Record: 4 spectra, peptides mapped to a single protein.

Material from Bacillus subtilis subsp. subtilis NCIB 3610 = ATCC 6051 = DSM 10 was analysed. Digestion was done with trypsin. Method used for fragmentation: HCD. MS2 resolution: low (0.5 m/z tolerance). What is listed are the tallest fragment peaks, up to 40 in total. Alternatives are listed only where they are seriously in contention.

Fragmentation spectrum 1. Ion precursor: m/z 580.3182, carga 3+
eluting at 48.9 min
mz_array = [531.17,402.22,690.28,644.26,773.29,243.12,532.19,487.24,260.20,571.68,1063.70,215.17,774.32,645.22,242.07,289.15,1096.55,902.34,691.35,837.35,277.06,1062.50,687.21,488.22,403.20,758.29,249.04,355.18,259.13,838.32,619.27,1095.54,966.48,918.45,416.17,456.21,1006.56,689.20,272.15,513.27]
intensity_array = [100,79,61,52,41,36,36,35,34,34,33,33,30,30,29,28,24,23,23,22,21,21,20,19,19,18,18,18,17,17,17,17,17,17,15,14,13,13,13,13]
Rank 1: KLITYAFEELELNR
Confidence: high, 99%
Could also be: none
Ion assignments: {"b2": 242.07, "y2": 289.15, "b3": 355.18, "y3": 402.22, "y3 iso1": 403.20, "b4": 456.21, "y4-H2O": 513.27, "y4": 531.17, "y4 iso1": 532.19, "b5": 619.27, "y5": 644.26, "b6": 690.28, "b6 iso1": 691.35, "y6": 773.29, "b7": 837.35, "y7": 902.34, "b8": 966.48, "b9": 1095.54}

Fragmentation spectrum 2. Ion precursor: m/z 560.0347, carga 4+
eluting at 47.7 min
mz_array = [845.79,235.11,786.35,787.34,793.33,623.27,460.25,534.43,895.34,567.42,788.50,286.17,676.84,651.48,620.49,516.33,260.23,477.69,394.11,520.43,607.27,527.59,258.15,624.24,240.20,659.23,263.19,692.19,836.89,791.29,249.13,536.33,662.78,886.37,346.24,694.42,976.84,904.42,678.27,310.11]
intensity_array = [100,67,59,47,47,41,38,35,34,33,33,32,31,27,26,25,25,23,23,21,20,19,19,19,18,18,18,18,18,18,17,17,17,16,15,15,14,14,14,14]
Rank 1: DGLYVNGMHHDLVYYSLLK
Confidence: high, 99%
Could also be: none
Ion assignments: {"a3": 258.15, "y2": 260.23, "b3": 286.17, "y4": 460.25, "b11++": 620.49, "y5": 623.27, "y5 iso1": 624.24, "y16+++": 651.48, "b12++": 676.84, "y11++": 694.42, "y6": 786.35, "y14++": 845.79, "y15++": 895.34, "y16++": 976.84}

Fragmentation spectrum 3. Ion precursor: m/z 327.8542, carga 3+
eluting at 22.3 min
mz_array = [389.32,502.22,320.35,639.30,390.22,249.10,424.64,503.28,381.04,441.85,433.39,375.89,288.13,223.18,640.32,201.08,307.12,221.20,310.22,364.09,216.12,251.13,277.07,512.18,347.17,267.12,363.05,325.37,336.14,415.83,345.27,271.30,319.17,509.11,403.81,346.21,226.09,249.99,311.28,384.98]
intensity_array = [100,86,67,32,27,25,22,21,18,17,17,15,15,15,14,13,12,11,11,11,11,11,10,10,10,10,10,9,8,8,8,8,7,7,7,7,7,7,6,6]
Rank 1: VNEHITIR
Confidence: high, 99%
Could also be: none
Ion assignments: {"y2": 288.13, "y5++": 320.35, "y6++": 384.98, "y3": 389.32, "y3 iso1": 390.22, "y7++": 441.85, "y4": 502.22, "y4 iso1": 503.28, "y5": 639.30, "y5 iso1": 640.32}

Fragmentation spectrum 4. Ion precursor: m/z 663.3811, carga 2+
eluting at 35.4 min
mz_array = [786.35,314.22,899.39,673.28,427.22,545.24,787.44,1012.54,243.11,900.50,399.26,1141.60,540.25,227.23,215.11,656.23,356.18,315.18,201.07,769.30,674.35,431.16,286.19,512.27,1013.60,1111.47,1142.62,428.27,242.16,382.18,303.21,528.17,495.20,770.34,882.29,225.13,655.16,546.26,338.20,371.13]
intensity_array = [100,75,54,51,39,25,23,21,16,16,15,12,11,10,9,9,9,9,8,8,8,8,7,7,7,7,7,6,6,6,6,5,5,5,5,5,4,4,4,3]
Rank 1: LAELIIQNQQR
Confidence: high, 99%
Could also be: none
Ion assignments: {"y2": 303.21, "b3": 314.22, "a4": 399.26, "b4": 427.22, "b4 iso1": 428.27, "y3": 431.16, "a5": 512.27, "y4-NH3": 528.17, "b5": 540.25, "y4": 545.24, "y4 iso1": 546.26, "y5-NH3": 656.23, "y5": 673.28, "y5 iso1": 674.35, "y6-NH3": 769.30, "y6-NH3 iso1": 770.34, "y6": 786.35, "y6 iso1": 787.44, "y7": 899.39, "y7 iso1": 900.50, "y8": 1012.54, "y8 iso1": 1013.60, "y9": 1141.60, "y9 iso1": 1142.62}

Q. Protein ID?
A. Putative ribosomal N-acetyltransferase YdaF (ydaF, P96579).

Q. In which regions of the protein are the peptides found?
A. VNEHITIR (6-13), LAELIIQNQQR (23-33), KLITYAFEELELNR (116-129), DGLYVNGMHHDLVYYSLLK (158-176).

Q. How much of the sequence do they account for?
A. The coverage comes to 52 of 183 residues, or 28%.